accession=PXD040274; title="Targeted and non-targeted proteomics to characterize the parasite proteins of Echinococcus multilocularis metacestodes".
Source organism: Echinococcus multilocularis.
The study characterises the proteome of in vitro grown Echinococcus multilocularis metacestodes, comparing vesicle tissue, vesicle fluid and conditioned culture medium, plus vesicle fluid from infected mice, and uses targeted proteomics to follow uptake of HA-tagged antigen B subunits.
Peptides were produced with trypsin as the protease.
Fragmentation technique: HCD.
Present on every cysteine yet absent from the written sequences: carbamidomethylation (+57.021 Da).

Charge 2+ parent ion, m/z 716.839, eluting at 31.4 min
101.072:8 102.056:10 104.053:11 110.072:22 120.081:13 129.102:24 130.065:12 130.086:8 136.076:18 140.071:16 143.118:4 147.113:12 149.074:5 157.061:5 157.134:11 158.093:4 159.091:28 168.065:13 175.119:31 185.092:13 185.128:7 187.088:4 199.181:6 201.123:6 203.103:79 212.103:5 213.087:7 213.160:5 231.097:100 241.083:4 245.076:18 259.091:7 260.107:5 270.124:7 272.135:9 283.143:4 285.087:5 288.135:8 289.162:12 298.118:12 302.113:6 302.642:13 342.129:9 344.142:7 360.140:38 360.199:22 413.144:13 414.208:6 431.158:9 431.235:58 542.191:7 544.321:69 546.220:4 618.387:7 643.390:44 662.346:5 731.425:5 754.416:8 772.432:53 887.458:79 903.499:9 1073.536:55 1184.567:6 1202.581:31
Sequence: TEEWDEVIAANR 99%
Mods: none | Elemental formula: C61H93N17O23 | Bond coverage: 10 of 11 | Observed mass: 1431.663 Da | Order not fixed by the main ion series: T1-E2
Assignments: {"imm E": 102.06, "int IA-CO": 157.13, "y1-NH3": 158.09, "imm W": 159.09, "y1": 175.12, "int IA": 185.13, "a2": 203.10, "b2-H2O": 213.09, "int VI": 213.16, "b2": 231.10, "int EE-H2O": 241.08, "int DE": 245.08, "int EE": 259.09, "y2-NH3": 272.14, "y2": 289.16, "int WD": 302.11, "b3-H2O": 342.13, "b3": 360.14, "y3": 360.20, "int EWD-H2O": 413.14, "y4-NH3": 414.21, "int EWD": 431.16, "y4": 431.24, "y5": 544.32, "b4": 546.22, "y6": 643.39, "y7-H2O": 754.42, "y7": 772.43, "y8": 887.46, "y9": 1073.54, "y10-H2O": 1184.57, "y10": 1202.58}